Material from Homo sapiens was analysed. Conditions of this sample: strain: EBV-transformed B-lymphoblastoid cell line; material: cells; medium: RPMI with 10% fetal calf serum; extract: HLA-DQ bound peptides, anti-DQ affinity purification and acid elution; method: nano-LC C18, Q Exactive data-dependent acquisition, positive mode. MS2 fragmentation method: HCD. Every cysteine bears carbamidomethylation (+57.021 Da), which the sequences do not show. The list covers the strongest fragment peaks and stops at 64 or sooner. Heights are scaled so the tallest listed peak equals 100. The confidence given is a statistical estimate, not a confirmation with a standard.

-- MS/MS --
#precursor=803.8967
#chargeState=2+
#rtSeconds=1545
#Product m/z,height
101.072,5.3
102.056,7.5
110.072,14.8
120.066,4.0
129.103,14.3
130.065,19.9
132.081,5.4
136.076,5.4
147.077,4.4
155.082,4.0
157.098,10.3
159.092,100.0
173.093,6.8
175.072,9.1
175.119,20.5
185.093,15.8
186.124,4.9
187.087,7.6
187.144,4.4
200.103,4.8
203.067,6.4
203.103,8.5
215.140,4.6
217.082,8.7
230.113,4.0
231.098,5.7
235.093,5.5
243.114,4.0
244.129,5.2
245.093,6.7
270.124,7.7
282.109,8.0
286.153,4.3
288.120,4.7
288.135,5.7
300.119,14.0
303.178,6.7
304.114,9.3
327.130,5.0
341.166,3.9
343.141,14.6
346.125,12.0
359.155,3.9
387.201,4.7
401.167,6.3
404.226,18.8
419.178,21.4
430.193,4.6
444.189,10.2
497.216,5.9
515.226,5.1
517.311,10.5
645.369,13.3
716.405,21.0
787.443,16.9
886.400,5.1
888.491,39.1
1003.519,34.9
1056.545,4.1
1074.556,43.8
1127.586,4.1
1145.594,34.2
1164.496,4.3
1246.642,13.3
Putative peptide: SSWTAADTAAQITQR (99%)
Mods: none; Elemental formula: C67H107N21O25; Calculated monoisotopic mass: 1605.7747 Da; Precursor error: +2.6 ppm; Precursor neutral mass: 1605.779 Da
Ions assigned: Q immonium = 101.072, a2+ = 147.077, internal-TA-H2O = 155.082, W immonium = 159.092, internal-TA = 173.093, b2+ = 175.072, y1+ = 175.119, internal-IT-CO = 187.144, internal-AQ = 200.103, internal-IT = 215.140, internal-DT = 217.082, internal-TQ = 230.113, internal-TAA = 244.129, internal-WT-H2O = 270.124, y2-NH3+ = 286.153, internal-ADT = 288.120, internal-WT = 288.135, y2+ = 303.178, b3-H2O+ = 343.141, internal-TAAD = 359.155, y3-NH3+ = 387.201, y3+ = 404.226, b4-H2O+ = 444.189, b5-H2O+ = 515.226, y4+ = 517.311, y5+ = 645.369, y6+ = 716.405, y7+ = 787.443, y8+ = 888.491, y9+ = 1003.519, y10-H2O+ = 1056.545, y10+ = 1074.556, y11-H2O+ = 1127.586, y11+ = 1145.594, y12+ = 1246.642